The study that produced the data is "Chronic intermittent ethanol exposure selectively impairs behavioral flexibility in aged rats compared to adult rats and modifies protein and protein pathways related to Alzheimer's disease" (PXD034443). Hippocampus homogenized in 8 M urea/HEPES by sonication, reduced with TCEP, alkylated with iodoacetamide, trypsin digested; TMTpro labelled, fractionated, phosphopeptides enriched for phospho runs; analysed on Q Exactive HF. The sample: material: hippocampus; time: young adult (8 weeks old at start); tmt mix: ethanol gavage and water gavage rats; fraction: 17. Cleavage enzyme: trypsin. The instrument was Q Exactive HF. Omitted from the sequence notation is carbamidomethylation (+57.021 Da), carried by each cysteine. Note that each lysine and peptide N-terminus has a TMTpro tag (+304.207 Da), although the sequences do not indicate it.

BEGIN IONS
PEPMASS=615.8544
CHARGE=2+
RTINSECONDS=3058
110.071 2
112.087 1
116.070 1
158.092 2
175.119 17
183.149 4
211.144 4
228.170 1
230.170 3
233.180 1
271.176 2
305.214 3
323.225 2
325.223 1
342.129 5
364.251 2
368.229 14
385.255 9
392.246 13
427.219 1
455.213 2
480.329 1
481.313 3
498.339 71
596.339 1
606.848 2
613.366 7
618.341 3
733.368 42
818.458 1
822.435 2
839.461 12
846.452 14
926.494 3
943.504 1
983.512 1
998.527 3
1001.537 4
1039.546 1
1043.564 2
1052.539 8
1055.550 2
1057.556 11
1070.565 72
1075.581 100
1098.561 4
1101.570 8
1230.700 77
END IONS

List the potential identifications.
SPEDLPLR
Confidence: secure, 99%

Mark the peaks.
- 175.12: y1
- 385.26: y3
- 498.34: y4
- 613.37: y5
- 839.46: y7
- 392.25: b1
- 618.34: b3
- 733.37: b4
- 846.45: b5
- 943.50: b6
- 158.09: y1-17
- 271.18: y2-17
- 368.23: y3-17
- 480.33: y4-18
- 481.31: y4-17
- 596.34: y5-17
- 822.44: y7-17
- 364.25: a1
- 818.46: a5
- 606.85: prec-18^2
- 1230.70: prec
- 342.13: int. PED
- 455.21: int. PEDL
- 112.09: immonium R-17
- 305.21: cleaved tag

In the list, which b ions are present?
b1, b3, b4, b5 and b6.